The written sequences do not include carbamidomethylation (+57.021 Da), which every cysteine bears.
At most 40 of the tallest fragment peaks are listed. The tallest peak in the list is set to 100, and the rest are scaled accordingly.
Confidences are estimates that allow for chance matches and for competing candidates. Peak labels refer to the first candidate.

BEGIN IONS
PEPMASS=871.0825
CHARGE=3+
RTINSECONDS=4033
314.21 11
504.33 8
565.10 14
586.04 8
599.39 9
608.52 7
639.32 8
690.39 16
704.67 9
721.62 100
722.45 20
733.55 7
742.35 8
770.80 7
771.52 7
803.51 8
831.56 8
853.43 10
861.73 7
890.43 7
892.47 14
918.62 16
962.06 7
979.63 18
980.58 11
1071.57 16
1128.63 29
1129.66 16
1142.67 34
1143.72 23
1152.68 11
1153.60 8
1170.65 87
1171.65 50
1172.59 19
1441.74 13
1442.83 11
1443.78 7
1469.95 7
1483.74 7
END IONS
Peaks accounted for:
- 504.33: y4
- 690.39: y6
- 803.51: y7
- 918.62: y8
- 1128.63: y10
- 565.10: y10(2+)
- 608.52: y11(2+)
- 1441.74: y13
- 721.62: y13(2+)
- 770.80: y14(2+)
- 1071.57: b9
- 1170.65: b10
- 586.04: b10(2+)
- 1483.74: b13
- 599.39: y11-H2O(2+)
- 890.43: b8-H2O
- 1152.68: b10-H2O
- 733.55: b13-H2O(2+)
- 1142.67: a10
- 1129.66: y10 13C
- 1153.60: b10-H2O 13C
- 1171.65: b10 13C
- 1442.83: y13 13C
Sequence: EAWDVHAVYVPESPLDLDAEAER
How sure: 0.90
Formula: C116H171N29O40
Theoretical neutral mass: 2610.2238 Da
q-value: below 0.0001
From protein: Pyrophosphate--fructose 6-phosphate 1-phosphotransferase (pfp, U1FG64)
Position in protein: 229-251
Protein's organism: Cutibacterium granulosum
Neutral mass: 2610.226 Da

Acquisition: Material from Cutibacterium granulosum DSM 20700 was analysed. Peptides were produced with trypsin as the protease. Instrument: Orbitrap Fusion Lumos; fragmentation: CID. Fragments were measured at unit resolution, so match them within 0.5 m/z.